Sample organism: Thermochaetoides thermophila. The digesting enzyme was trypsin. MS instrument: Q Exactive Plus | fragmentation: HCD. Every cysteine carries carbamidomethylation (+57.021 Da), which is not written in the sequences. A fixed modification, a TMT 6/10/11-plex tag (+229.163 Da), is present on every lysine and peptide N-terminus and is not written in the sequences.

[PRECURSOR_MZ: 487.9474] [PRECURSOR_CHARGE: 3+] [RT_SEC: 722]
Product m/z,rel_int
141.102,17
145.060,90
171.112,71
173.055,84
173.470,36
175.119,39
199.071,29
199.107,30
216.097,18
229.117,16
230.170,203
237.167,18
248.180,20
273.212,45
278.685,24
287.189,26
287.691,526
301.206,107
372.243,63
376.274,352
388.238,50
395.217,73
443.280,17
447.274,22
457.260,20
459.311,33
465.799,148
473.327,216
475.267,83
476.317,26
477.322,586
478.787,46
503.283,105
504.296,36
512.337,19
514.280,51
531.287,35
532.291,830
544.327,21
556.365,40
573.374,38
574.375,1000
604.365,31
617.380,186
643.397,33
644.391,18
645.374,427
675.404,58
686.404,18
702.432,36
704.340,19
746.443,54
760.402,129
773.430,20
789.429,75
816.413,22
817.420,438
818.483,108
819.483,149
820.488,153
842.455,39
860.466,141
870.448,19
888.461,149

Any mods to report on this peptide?
Yes, it is modified: deamidation on N6.

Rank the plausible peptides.
#1 ASSGIN(+0.98)GAPTK (confidence 99%)

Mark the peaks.
376.274 → y1
477.322 → y2
574.375 → y3
287.691 → y3++
702.432 → y5
301.206 → b1
388.238 → b2
475.267 → b3
532.291 → b4
645.374 → b5
760.402 → b6
817.420 → b7
888.461 → b8
459.311 → y2-H2O
556.365 → y3-H2O
278.685 → y3-H2O++
457.260 → b3-H2O
514.280 → b4-H2O
870.448 → b8-H2O
273.212 → a1
447.274 → a3
504.296 → a4
617.380 → a5
789.429 → a7
860.466 → a8
145.060 → internal SG
171.112 → internal GI
173.055 → internal N(+0.98)G
199.107 → internal PT
229.117 → internal IN(+0.98)
230.170 → tag ion

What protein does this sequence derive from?
Fumarate reductase (CTHT_0047930, G0SAV6, Chaetomium thermophilum), residues 90 to 100.

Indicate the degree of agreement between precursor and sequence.
Theoretical m/z = 487.9486, thus error = -2.5 ppm.